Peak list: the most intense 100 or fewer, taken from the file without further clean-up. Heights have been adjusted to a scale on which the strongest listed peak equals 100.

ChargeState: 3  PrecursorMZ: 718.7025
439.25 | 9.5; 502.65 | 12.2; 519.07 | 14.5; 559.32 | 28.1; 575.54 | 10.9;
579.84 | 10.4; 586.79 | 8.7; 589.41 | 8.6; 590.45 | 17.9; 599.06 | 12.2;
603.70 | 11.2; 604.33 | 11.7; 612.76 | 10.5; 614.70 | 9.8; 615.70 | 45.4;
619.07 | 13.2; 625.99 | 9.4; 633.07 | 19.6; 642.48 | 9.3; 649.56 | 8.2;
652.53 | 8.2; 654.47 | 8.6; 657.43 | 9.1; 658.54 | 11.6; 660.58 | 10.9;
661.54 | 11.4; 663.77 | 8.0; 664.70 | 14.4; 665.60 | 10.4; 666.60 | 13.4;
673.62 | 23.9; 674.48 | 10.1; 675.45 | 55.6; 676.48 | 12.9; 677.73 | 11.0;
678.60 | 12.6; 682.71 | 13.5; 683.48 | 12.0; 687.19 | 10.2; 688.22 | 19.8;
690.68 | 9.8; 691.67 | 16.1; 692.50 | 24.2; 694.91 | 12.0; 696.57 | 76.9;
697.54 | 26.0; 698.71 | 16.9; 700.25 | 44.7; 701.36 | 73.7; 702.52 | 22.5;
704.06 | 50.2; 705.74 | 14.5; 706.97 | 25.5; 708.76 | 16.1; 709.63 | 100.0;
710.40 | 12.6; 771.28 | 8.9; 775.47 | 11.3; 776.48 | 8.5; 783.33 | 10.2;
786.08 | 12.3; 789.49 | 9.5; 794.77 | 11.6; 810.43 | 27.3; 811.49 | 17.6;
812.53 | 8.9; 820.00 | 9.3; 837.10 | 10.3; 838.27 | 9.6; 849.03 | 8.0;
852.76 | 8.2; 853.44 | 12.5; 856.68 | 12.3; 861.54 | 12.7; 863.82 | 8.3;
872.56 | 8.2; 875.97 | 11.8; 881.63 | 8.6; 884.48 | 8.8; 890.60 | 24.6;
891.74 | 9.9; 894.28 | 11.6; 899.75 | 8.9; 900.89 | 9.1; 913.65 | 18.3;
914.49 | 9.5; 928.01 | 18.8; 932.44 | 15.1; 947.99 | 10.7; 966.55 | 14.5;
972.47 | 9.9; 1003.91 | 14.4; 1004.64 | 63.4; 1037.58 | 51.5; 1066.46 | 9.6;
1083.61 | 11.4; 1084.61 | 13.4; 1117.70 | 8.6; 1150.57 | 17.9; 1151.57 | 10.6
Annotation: 559.32 = y5 or y10++, 633.07 = b11++, 660.58 = y6, 690.68 = b12++, 775.47 = y7, 820.00 = y15++, 853.44 = b7, 890.60 = y8, 891.74 = y8 iso1, 966.55 = b8, 1004.64 = y9 or b18++, 1037.58 = b9, 1117.70 = y10, 1150.57 = b10, 1151.57 = b10 iso1
Potential peptides: {"[+43.0058]-TELEVTHIAINDDTIEGLK": "85%", "another sequence or form": "15%"}
Molecular formula: C92H152N24O35 | Monoisotopic mass: 2153.0852 Da | Error: +0.2 ppm | Cleavages seen: 8 of 18 | Organism: Bacillus subtilis | Neutral mass: 2153.086 Da | Residues the ladder does not order: T1-E4, V5-H7, T14-K19

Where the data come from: Sample from Bacillus subtilis subsp. subtilis str. 168. Conditions of this sample: strain: 168 trp+; material: cells; extract: Lys-C digest; method: LTQ Orbitrap Elite, CID. These are CID spectra. Fragments were measured at unit resolution, so match them within 0.5 m/z.